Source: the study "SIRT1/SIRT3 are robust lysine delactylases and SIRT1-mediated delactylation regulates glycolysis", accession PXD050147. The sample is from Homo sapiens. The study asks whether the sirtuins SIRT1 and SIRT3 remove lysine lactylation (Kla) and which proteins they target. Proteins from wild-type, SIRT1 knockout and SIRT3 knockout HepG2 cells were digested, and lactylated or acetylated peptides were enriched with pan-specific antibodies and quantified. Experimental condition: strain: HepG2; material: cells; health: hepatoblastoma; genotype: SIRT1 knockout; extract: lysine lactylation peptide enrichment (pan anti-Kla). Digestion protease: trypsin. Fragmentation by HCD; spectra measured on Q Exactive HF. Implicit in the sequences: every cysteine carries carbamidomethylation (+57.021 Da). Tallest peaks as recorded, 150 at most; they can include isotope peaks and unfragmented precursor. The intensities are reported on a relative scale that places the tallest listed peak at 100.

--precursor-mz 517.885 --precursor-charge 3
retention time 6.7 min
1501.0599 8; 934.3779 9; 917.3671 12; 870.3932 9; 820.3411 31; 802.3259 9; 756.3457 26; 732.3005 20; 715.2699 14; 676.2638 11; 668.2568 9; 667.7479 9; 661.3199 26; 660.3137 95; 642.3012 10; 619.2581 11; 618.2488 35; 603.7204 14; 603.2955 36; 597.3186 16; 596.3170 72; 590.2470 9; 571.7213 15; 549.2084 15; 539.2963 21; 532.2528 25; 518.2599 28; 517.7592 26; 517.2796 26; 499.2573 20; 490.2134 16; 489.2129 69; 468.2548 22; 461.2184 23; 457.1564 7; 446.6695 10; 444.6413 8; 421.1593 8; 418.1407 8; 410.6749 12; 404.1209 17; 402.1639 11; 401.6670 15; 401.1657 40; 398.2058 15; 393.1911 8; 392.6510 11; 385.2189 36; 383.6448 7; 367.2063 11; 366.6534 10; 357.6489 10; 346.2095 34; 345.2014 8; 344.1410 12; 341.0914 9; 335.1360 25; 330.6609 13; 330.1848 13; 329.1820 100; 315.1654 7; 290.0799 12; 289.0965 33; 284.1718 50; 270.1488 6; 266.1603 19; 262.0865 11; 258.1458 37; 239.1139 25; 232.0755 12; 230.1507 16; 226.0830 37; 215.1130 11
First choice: K[Lactyl]GACENCGAM[Oxidation]THK, highly likely, 90%
Formula: C59H98N20O23S3; Intensity explained: 72%; Backbone bonds with an ion: 11 of 12; Protein: Pre-mRNA-splicing factor SLU7 (SLU7, O95391); Residues: 117-129; Observed mass: 1550.633 Da
Interpreted peaks: 230.15 (a2) | 232.08 (internal-AC) | 239.11 (internal-TH) | 258.15 (b2) | 262.09 (internal-CE-CO) | 266.16 (y2-H2O) | 284.17 (y2) | 289.10 (internal-GAC) | 290.08 (internal-CE) | 329.18 (b3) | 330.18 (b3 isotope) | 330.66 (y6^2) | 357.65 (b6-H2O^2) | 366.65 (b6^2) | 367.21 (y3-H2O) | 385.22 (y3) | 404.12 (internal-CEN) | 410.67 (y7^2) | 418.14 (internal-GACE) | 446.67 (b7^2) | 461.22 (a4) | 468.25 (y4-CH4SO) | 489.21 (b4) | 490.21 (b4 isotope) | 532.25 (y4) | 539.30 (y5-CH4SO) | 596.32 (y6-CH4SO) | 597.32 (y6-CH4SO isotope) | 603.30 (y5) | 603.72 (y10-NH3^2) | 618.25 (b5) | 619.26 (b5 isotope) | 642.30 (y6-H2O) | 660.31 (y6) | 661.32 (y6 isotope) | 667.75 (y12-NH3^2) | 676.26 (y12^2) | 715.27 (b6-NH3) | 732.30 (b6) | 756.35 (y7-CH4SO) | 802.33 (y7-H2O) | 820.34 (y7) | 870.39 (y8-CH4SO) | 917.37 (y8-NH3) | 934.38 (y8)